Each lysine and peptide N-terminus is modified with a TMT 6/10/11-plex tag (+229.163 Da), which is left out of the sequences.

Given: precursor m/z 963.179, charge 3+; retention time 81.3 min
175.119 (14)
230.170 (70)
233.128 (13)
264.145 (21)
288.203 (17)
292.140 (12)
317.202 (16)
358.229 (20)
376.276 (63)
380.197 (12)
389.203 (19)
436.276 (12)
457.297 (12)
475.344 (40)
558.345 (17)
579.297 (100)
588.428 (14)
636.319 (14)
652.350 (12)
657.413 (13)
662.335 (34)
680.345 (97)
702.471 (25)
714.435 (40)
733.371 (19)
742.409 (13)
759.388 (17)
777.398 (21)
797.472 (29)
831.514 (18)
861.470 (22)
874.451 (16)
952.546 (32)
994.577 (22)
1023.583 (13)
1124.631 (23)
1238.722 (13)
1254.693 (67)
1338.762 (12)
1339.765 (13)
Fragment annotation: y1 +R 175.12 | y2 +L 288.20 | y6 742.41 | y8 +PL 952.55 | y9 +A 1023.58 | y10 +T 1124.63 | y12 +TI 1338.76 | b1 +Q 358.23 | b2 +V 457.30 | b3 +T 558.35 | b4 +V 657.41 | b5 +G 714.44 | b6 +M(+15.99) 861.47 | b6-CH4SO 797.47 | tag ion 230.17 | y12+i 1339.77
Rank 1: QVTVGM(+15.99)PPNNEHTITAPLPEVELR
Chance of being right: 99%
Backbone bonds with an ion: 13 of 23; Measured neutral mass: 2886.515 Da
Looks chimeric with: SFDTPPPPM(+15.99)EPGHPYYENIVK, charge 3, m/z 963.82; its peaks: y1 376.28 | y2 475.34 | b3 579.30 | y3 588.43 | b4 680.35 | y4 702.47 | b5 777.40 | y5 831.51 | b6 874.45 | y6 994.58 | y8 1254.69

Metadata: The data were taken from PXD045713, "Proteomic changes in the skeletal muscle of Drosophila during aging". The sample was prepared from Drosophila melanogaster. Sample details: run type: fraction series; strain: w1118; material: thorax (skeletal muscle), male; mixed conditions: age 1 week and 8 weeks; fraction: 15. Proteins were subjected to digestion with trypsin. Fragmentation was carried out by HCD, with Orbitrap Fusion as the instrument.